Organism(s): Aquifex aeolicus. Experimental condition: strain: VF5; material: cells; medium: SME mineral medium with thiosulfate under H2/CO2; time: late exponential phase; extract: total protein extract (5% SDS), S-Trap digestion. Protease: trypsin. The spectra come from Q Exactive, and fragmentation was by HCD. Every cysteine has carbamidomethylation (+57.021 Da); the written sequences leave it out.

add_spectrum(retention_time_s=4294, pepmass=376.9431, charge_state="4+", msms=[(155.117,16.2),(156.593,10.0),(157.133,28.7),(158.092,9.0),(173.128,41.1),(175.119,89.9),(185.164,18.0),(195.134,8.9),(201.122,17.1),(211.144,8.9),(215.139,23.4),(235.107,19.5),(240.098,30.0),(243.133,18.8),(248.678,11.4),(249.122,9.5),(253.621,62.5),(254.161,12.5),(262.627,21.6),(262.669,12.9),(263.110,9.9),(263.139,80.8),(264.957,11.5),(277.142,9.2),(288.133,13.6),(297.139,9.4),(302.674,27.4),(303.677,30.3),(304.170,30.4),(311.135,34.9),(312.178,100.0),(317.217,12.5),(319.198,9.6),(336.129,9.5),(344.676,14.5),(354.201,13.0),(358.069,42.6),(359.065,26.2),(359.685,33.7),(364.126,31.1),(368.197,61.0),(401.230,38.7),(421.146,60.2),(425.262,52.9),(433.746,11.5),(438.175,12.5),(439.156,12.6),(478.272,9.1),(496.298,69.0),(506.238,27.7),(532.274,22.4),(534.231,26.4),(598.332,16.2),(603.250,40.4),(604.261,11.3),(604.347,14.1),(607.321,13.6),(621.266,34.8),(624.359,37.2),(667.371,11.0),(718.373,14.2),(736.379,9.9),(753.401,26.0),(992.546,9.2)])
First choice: EDHGLSLEQAIHR (high)
PTMs: none | Formula: C63H101N21O22 | Theoretical neutral mass: 1503.7430 Da | Precursor error: +0.2 ppm | Matched intensity: 49% | Bond coverage: 8 of 12 | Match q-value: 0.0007 | Organism: Aquifex aeolicus | Measured neutral mass: 1503.743 Da
Explained peaks:
y2++ 156.593
y1-NH3+ 158.092
internal-LS-CO 173.128
y1+ 175.119
internal-LS 201.122
internal-LE-CO 215.139
internal-LE 243.133
y5-NH3++ 304.170
b6-H2O++ 311.135
y2+ 312.178
b3-H2O+ 364.126
y6-H2O++ 368.197
b4-H2O+ 421.146
y3+ 425.262
y7++ 433.746
b4+ 439.156
y4+ 496.298
b5-H2O+ 534.231
b6-H2O+ 621.266
y5+ 624.359
y6-NH3+ 736.379
y6+ 753.401